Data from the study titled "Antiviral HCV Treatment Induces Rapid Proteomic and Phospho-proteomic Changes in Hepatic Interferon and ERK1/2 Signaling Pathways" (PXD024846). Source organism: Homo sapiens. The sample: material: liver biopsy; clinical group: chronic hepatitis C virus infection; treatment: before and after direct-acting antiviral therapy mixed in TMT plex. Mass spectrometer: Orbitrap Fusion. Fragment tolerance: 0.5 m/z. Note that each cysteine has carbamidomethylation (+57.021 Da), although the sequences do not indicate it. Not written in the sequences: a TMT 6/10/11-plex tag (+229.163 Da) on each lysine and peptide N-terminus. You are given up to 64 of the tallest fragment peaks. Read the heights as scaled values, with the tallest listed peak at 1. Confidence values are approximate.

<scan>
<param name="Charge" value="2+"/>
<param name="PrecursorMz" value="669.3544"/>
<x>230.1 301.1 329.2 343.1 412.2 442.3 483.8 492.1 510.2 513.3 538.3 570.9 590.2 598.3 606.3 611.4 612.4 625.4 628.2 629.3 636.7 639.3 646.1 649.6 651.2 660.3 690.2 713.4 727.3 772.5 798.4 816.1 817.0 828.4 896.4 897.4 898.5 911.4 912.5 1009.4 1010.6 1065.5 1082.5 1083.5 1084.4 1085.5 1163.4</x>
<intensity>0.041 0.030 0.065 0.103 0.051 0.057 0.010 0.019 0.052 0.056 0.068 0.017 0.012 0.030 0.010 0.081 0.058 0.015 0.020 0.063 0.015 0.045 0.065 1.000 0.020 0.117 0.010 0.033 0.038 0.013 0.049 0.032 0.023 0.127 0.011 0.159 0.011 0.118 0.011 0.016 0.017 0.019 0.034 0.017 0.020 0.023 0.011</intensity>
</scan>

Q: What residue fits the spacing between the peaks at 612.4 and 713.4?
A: A difference of 101.0 is observed; it matches threonine (T), residue mass 101.0.

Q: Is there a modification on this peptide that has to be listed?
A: Yes: phosphorylation on S7.

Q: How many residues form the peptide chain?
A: It contains 10 residues.

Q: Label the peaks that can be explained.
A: 343.1 is y3 +PAR | 510.2 is y4 +S[Phospho] | 329.2 is b1 +V | 442.3 is b2 +L | 513.3 is b3 +A | 612.4 is b4 +V | 713.4 is b5 +T | 828.4 is b6 +D | 412.2 is y4-H3PO4 | 628.2 is y6-H3PO4 | 727.3 is y7-H3PO4 | 798.4 is y8-H3PO4 | 911.4 is y9-H3PO4 | 897.4 is b7-H3PO4 | 301.1 is a1 | 660.3 is precursor-H2O²⁺ | 898.5 is b7-H3PO4 M+1 | 912.5 is y9-H3PO4 M+1

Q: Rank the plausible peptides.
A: {"VLAVTDS[Phospho]PAR": "confident, 99%"}